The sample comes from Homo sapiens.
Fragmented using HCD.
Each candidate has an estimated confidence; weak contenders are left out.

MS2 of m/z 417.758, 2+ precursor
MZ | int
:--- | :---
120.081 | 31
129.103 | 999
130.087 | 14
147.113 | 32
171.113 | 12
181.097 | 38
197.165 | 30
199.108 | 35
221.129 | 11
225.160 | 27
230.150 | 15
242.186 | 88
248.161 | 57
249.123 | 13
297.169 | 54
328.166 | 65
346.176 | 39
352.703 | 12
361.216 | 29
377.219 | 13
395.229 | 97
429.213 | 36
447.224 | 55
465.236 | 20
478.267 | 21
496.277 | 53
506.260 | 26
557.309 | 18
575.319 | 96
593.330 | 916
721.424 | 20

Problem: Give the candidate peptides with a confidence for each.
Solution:
  LKPTFTK	very strong, 99%

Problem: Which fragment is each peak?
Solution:
120.081,Imm-F
129.103,y1-H2O
130.087,y1-NH3
147.113,y1
171.113,internal PT-CO
181.097,internal PT-H2O
199.108,internal PT
221.129,internal TF-CO
225.160,b2-NH3
230.150,y2-H2O
242.186,b2
248.161,y2
249.123,internal TF
297.169,y5²⁺
328.166,internal PTF-H2O
346.176,internal PTF
352.703,y6-NH3²⁺
361.216,y6²⁺
377.219,y3-H2O
395.229,y3
447.224,internal PTFT
478.267,y4-H2O
496.277,y4
575.319,y5-H2O
593.330,y5
721.424,y6

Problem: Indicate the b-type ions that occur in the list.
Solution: b2.

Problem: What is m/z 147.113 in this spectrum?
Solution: You are looking at y1 at m/z 147.113, which corresponds to the last residue (K), charge 1+.

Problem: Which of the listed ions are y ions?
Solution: y1, y2, y3, y4, y5 and y6.

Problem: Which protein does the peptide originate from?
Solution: Ubiquitin carboxyl-terminal hydrolase 39 (USP39, Q53GS9), residues 193 to 199.